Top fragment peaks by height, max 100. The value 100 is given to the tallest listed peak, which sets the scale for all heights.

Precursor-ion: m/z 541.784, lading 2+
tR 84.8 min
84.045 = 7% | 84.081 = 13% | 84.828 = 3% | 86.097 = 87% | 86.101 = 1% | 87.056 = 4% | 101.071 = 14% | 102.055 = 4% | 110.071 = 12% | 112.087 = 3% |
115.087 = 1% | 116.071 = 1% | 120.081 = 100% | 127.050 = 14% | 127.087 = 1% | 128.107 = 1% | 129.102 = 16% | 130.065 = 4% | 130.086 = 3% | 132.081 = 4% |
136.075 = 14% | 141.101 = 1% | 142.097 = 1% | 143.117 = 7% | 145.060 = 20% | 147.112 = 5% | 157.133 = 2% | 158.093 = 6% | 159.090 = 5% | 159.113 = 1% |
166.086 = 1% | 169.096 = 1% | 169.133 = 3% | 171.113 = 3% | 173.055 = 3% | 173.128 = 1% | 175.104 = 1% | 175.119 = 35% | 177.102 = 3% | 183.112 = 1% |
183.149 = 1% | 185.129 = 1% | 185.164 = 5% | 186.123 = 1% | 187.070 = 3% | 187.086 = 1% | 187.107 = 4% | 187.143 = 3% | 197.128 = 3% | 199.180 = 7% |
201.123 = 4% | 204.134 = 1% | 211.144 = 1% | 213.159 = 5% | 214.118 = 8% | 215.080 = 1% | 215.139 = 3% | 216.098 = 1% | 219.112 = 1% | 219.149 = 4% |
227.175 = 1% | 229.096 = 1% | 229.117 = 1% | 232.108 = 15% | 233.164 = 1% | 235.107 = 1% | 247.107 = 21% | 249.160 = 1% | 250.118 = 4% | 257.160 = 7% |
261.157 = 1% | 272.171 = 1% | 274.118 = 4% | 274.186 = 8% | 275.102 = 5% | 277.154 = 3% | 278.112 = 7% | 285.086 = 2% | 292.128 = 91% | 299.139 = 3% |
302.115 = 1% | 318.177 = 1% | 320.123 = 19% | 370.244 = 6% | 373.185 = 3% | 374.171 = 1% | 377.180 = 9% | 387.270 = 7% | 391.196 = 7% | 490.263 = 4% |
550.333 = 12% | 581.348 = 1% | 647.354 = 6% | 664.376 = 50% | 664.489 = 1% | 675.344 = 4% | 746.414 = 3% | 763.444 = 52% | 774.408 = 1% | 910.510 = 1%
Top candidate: [+57.0215]-DFVNYLVR, 90%
Modified residues: carbamidomethylation on the N-terminus; Monoisotopic mass: 1081.5556 Da; Matched intensity: 70%; Bond coverage: 7 of 7; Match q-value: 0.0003; Protein's organism: Homo sapiens; Precursor neutral mass: 1081.553 Da; Stretches of unproven order: none
Fragment annotation: 86.097: imm. L/I | 87.056: imm. N | 112.087: imm. R-NH3 | 120.081: imm. F | 136.075: imm. Y | 145.060: a1 | 158.093: y1-NH3 | 173.055: b1 | 175.119: y1 | 185.164: int. LV-CO | 186.123: int. VN-CO | 213.159: int. LV | 214.118: int. VN | 249.160: int. YL-CO | 250.118: int. NY-CO | 257.160: y2-NH3 | 274.186: y2 | 277.154: int. YL | 278.112: int. NY | 292.128: a2 | 302.115: b2-H2O | 320.123: b2 | 370.244: y3-NH3 | 377.180: int. VNY | 387.270: y3 | 391.196: a3 | 490.263: int. VNYL | 550.333: y4 | 647.354: y5-NH3 | 664.376: y5 | 746.414: y6-NH3 | 763.444: y6 | 910.510: y7

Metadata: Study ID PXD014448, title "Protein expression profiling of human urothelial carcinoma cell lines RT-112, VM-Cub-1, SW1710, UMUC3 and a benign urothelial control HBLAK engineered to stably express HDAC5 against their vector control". The analysed material came from Homo sapiens. The study examines how stable lentiviral overexpression of HDAC5 changes the proteome of four urothelial carcinoma cell lines (RT112, VM-Cub-1, SW1710, UM-UC-3), each compared with its vector-only control. A benign immortalized urothelial cell line (HBLAK) with vector only was included as a non-cancerous reference. Sample conditions: strain: UM-UC-3; material: cultured cells; genotype: HDAC5 overexpression (lentiviral); health: urothelial carcinoma; medium: DMEM GlutaMAX with 10% fetal calf serum. Proteolysis was carried out with trypsin. Peptides were fragmented with HCD and the spectra were recorded on Q Exactive.